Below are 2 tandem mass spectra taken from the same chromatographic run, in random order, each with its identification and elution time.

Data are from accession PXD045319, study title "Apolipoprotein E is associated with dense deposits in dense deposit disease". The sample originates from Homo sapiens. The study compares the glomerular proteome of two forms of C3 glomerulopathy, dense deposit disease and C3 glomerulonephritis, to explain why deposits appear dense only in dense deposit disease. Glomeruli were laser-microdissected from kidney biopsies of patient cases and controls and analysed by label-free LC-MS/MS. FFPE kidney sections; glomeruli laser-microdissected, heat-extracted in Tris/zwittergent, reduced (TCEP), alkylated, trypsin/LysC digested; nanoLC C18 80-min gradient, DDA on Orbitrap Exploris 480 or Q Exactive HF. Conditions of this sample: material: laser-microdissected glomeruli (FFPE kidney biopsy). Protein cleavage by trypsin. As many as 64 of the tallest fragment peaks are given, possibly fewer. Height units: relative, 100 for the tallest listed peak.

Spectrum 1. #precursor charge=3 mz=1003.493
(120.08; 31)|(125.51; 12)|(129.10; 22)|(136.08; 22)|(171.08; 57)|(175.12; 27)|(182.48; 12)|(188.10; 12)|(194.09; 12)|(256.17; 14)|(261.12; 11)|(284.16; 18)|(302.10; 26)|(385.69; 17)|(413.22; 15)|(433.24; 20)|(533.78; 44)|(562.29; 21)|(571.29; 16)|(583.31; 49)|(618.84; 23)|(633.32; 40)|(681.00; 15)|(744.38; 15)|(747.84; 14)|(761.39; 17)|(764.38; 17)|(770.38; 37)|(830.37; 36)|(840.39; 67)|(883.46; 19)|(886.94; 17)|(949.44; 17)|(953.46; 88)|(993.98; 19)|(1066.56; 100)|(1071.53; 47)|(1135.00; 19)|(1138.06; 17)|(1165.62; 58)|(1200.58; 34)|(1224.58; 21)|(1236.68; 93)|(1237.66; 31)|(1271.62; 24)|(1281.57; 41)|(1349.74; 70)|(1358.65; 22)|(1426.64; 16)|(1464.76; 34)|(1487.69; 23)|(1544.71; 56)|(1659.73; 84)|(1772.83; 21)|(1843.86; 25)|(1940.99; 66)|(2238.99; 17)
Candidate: DADLRPGDIIVAIN(deam)GESAEGMLHAEAQSK, secure
Peak identities:
433.24 → y4
562.29 → y5
633.32 → y6
770.38 → y7
385.69 → y7^2
883.46 → y8
1071.53 → y10
1200.58 → y11
1271.62 → y12
1358.65 → y13
1487.69 → y14
1544.71 → y15
1659.73 → y16
830.37 → y16^2
1772.83 → y17
1843.86 → y18
302.10 → b3
571.29 → b5
840.39 → b8
953.46 → b9
1066.56 → b10
533.78 → b10^2
1165.62 → b11
583.31 → b11^2
1236.68 → b12
618.84 → b12^2
1349.74 → b13
1464.76 → b14
761.39 → b15^2
129.10 → y1-H2O
RT (min): 62.1

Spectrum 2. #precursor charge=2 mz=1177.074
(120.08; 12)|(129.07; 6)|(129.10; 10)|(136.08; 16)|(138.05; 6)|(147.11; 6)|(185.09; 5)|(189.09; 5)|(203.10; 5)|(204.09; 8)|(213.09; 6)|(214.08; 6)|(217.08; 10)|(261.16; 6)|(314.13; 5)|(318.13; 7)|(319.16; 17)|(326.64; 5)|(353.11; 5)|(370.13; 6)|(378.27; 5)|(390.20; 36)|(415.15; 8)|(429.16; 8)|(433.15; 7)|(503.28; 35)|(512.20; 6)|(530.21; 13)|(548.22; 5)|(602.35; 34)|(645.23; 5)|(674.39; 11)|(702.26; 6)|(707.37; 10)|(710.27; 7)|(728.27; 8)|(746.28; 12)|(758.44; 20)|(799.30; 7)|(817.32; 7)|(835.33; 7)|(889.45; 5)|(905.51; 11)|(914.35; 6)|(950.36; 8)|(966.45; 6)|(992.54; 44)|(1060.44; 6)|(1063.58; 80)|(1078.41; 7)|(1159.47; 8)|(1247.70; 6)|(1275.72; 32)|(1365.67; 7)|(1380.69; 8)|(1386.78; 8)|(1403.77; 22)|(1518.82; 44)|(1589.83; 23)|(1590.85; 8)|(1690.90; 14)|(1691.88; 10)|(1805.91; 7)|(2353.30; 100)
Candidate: ETTDTDTADQVIASFK(fo)VLAGDK, probable
Peak identities:
147.11 → y1
319.16 → y3
390.20 → y4
503.28 → y5
602.35 → y6
758.44 → y7
905.51 → y8
992.54 → y9
1063.58 → y10
1275.72 → y12
1403.77 → y13
1518.82 → y14
1589.83 → y15
1690.90 → y16
1805.91 → y17
548.22 → b5
835.33 → b8
950.36 → b9
1078.41 → b10
129.10 → y1-H2O
1386.78 → y13-NH3
213.09 → b2-H2O
314.13 → b3-H2O
429.16 → b4-H2O
530.21 → b5-H2O
645.23 → b6-H2O
746.28 → b7-H2O
817.32 → b8-H2O
1159.47 → b11-H2O
203.10 → a2
129.07 → internal-AG
189.09 → internal-TD-CO
217.08 → internal-TD
318.13 → internal-TTD
120.08 → immonium F
RT (min): 80.3